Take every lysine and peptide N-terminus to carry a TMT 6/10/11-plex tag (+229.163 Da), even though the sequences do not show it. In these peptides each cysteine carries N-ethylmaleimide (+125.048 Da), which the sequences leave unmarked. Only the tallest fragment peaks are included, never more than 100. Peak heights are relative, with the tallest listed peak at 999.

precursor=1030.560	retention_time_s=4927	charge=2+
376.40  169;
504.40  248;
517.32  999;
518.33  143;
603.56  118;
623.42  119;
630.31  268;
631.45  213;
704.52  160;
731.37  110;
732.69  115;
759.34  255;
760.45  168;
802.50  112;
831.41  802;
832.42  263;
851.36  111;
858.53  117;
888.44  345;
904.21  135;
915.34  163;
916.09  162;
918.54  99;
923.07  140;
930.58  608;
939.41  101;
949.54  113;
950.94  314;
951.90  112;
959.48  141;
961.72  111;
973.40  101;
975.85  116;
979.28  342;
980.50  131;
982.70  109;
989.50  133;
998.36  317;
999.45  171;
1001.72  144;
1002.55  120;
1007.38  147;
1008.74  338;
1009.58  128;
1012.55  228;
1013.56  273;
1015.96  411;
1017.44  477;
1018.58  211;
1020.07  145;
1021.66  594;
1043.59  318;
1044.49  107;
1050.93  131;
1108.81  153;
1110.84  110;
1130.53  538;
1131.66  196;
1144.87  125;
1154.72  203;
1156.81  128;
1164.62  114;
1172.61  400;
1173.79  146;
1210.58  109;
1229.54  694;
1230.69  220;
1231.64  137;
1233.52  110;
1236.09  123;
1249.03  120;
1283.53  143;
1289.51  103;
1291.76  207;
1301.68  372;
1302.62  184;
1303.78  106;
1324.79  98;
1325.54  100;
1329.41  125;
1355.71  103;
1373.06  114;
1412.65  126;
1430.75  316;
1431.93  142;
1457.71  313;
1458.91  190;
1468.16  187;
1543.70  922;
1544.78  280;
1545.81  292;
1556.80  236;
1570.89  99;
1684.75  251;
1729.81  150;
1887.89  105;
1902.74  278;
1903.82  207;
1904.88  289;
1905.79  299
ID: TADLEEELVCVQK
Chance of being right: 0.99
Elemental formula: C84[13C]8H152N18[15N]2O30S
Theoretical neutral mass: 2059.0913 Da
Explained intensity: 52%
Cleavages seen: 11 of 12
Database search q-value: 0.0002
Taxon: Mus musculus
Precursor neutral mass: 2059.105 Da
Fragment assignments:
ion	m/z
b3	517.32
y10	1543.70
y4	831.41
b9	1229.54
y5	930.58
prec-H2O^2	1021.66
b8	1130.53
b7	1017.44
y7	1172.61
y8	1301.68
b6	888.44
y6	1043.59
y9	1430.75
b10	1457.71
y10 iso1	1544.78
b4	630.31
y4 iso1	832.42
b5	759.34
b12	1684.75
y2	504.40
b11	1556.80
b9 iso1	1230.69
b7 iso1	1018.58
b8 iso1	1131.66
b10 iso1	1458.91
y8 iso1	1302.62
y1	376.40
y12	1729.81
y7 iso1	1173.79
b3 iso1	518.33
y9 iso1	1431.93
a7	989.50
a5	731.37
y6 iso1	1044.49

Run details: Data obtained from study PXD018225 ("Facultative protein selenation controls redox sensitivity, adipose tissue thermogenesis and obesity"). Source organism: Mus musculus. Proteins were digested with trypsin. The mass spectrometer used was LTQ Orbitrap Velos, with CID as the fragmentation method. Fragment tolerance: 0.5 m/z.